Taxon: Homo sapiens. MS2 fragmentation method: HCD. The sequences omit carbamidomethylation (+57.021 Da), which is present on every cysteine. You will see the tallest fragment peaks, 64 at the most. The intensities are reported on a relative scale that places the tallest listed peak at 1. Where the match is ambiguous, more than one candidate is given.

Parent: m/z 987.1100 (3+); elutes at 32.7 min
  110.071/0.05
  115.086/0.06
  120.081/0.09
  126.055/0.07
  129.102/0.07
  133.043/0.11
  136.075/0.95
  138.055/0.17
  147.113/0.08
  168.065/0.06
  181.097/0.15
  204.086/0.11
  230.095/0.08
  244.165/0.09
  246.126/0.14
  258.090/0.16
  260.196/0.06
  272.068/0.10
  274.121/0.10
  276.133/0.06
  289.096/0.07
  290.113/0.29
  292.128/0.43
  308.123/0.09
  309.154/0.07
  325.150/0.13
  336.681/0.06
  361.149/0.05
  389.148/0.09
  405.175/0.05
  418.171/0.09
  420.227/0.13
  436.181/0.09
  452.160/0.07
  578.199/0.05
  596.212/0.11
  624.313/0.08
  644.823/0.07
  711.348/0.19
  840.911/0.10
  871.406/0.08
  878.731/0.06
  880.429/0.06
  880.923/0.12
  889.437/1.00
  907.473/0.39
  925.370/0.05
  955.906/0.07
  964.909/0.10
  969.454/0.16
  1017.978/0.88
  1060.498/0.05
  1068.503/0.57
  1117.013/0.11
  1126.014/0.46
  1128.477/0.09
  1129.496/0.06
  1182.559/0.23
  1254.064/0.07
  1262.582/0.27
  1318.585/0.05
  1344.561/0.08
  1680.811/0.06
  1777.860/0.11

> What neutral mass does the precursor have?
Subtract 1.00728 from the m/z and multiply the result by 3: 2958.308 Da.

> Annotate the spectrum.
y1 = 147.113, y2 = 260.196, y3 = 420.227, y5 = 624.313, y6 = 711.348, y8 = 907.473, y14 = 1680.811, y14++ = 840.911, y15 = 1777.860, y15++ = 889.437, y16++ = 969.454, y17++ = 1017.978, y18++ = 1068.503, y19++ = 1126.014, y20++ = 1182.559, y21++ = 1262.582, b3 = 308.123, b4 = 436.181, b5 = 596.212, b8 = 925.370, y1-H2O = 129.102, y11-H2O++ = 644.823, y15-H2O++ = 880.429, y15-NH3++ = 880.923, y19-H2O++ = 1117.013, y21-NH3++ = 1254.064, b3-H2O = 290.113, b4-H2O = 418.171, b5-H2O = 578.199, int(PC-CO) = 230.095, int(CI-CO) = 246.126, int(PC) = 258.090, int(CI) = 274.121, int(QC) = 289.096, int(YQ) = 292.128, int(PPN) = 309.154, int(CID) = 389.148, int(YQC) = 452.160, imm(F) = 120.081, imm(C(cam)) = 133.043, imm(Y) = 136.075

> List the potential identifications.
GSYQCIDTPCPPNYQRDPVSGFCLK (confident, 99%)

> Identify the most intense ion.
For m/z 889.437, the assignment is y15++: the last 15 residues (PPNYQRDPVSGFCLK), charge 2+.

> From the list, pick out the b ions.
b3, b4, b5 and b8.

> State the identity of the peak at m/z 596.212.
The m/z 596.212 peak is b5, meaning the first 5 residues (GSYQC), charge 1+.